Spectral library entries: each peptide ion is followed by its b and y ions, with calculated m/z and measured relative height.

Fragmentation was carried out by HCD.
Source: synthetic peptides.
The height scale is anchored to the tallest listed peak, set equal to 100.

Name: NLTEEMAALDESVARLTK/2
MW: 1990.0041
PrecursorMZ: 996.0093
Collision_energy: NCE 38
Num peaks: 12
147.113 51 y1
228.134 66 b2
329.182 44 b3
587.267 14 b5
774.483 38 y7
903.526 100 y8
1018.553 71 y9
1131.637 75 y10
1202.674 95 y11
1273.711 99 y12
1404.752 57 y13
1533.794 15 y14

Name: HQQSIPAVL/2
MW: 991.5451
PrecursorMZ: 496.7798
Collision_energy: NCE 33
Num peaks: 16
132.102 31 y1
231.170 23 y2
241.111 4 b4^2+
266.125 27 b2
297.653 11 b5^2+
302.207 1 y3
346.180 12 b6^2+
381.698 1 b7^2+
394.183 13 b3
399.260 14 y4
431.233 2 b8^2+
481.215 29 b4
594.299 100 b5
691.352 7 b6
762.389 82 b7
861.458 6 b8

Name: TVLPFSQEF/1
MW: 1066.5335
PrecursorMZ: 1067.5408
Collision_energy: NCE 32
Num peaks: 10
166.086 12 y1
201.123 25 b2
295.129 11 y2
314.207 9 b3
411.260 8 b4
423.187 6 y3
510.219 12 y4
657.288 4 y5
754.341 100 y6
867.425 27 y7

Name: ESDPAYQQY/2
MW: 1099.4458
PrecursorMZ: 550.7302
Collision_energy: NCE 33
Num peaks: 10
182.081 100 y1
217.082 4 b2
310.140 18 y2
332.109 10 b3
429.162 5 b4
438.198 6 y3
500.199 36 b5
663.262 35 b6
769.352 11 y6
919.379 4 b8

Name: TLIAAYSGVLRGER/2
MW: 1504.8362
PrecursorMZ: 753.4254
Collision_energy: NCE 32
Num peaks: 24
175.119 64 y1
215.139 100 b2
328.223 35 b3
361.183 19 y3
393.733 4 y7^2+
399.260 19 b4
437.249 3 y8^2+
470.297 10 b5
517.284 4 y4
518.780 11 y9^2+
554.299 9 y10^2+
589.817 22 y11^2+
630.368 5 y5
633.361 4 b6
646.359 52 y12^2+
702.902 15 y13^2+
786.458 8 y7
873.490 18 y8
1036.553 22 y9
1107.591 21 y10
1145.668 6 b11
1178.628 26 y11
1291.712 7 y12
1331.732 32 b13

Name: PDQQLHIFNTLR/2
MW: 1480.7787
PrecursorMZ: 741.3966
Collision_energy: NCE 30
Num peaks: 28
175.119 20 y1
213.087 13 b2
288.203 5 y2
341.146 33 b3
389.251 7 y3
450.756 7 y7^2+
469.204 39 b4
503.294 15 y4
507.298 3 y8^2+
547.275 1 b9^2+
571.327 3 y9^2+
582.288 25 b5
597.799 2 b10^2+
635.357 25 y10^2+
650.362 61 y5
654.341 1 b11^2+
692.870 25 y11^2+
719.347 34 b6
763.446 54 y6
832.431 17 b7
900.505 100 y7
979.500 5 b8
1013.589 40 y8
1093.542 2 b9
1141.648 17 y9
1194.590 2 b10
1269.706 4 y10
1384.733 3 y11

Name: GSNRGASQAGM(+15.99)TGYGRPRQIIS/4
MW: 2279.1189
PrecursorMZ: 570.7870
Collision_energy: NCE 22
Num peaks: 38
106.050 2 y1
145.061 3 b2
208.106 1 b4^2+
219.134 1 y2
272.135 3 b6^2+
315.651 7 b7^2+
379.681 25 b8^2+
415.199 29 b9^2+
415.205 29 b4
416.567 1 y11^3+
443.710 9 b10^2+
463.780 1 y8^2+
465.578 4 y12^3+
472.226 1 b5
484.586 6 y13^3+
508.265 13 y14^3+
517.228 6 b11^2+
543.263 21 b6
550.951 6 y15^3+
567.751 3 b12^2+
573.823 20 y10^2+
579.962 7 y16^3+
596.262 1 b13^2+
622.648 1 y18^3+
624.346 37 y11^2+
630.295 12 b7
674.681 1 y19^3+
688.005 2 b20^3+
697.864 27 y12^2+
712.696 9 y20^3+
725.699 6 b21^3+
726.375 100 y13^2+
758.354 13 b8
761.893 77 y14^2+
825.923 5 y15^2+
829.391 6 b9
869.439 3 y16^2+
886.413 3 b10

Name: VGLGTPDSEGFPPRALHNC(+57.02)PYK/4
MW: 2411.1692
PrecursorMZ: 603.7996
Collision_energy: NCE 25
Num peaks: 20
147.113 20 y1
157.097 14 b2
270.181 5 b3
327.203 4 b4
407.229 8 y3
428.250 7 b5
451.568 6 y11^3+
591.623 6 y15^3+
640.330 4 b7
662.316 100 y17^3+
676.848 48 y11^2+
695.999 13 y18^3+
715.006 4 y19^3+
750.382 8 y12^2+
778.893 25 y13^2+
843.414 8 y14^2+
886.930 20 y15^2+
944.444 14 y16^2+
992.970 21 y17^2+
1072.005 4 y19^2+

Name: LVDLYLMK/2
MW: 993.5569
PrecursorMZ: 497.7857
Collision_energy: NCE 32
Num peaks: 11
147.113 11 y1
213.160 20 b2
278.153 26 y2
328.187 11 b3
391.237 20 y3
441.271 1 b4
554.301 15 y4
604.334 4 b5
667.385 16 y5
782.412 100 y6
881.480 28 y7

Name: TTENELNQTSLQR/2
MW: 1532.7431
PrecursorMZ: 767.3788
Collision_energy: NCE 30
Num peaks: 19
175.119 17 y1
203.103 19 b2
303.178 24 y2
332.145 4 b3
416.262 13 y3
446.188 9 b4
503.294 39 y4
575.231 18 b5
604.341 44 y5
666.331 3 y11^2+
688.315 9 b6
732.400 32 y6
802.358 5 b7
846.443 100 y7
930.416 4 b8
959.527 62 y8
1088.569 21 y9
1202.612 33 y10
1331.655 16 y11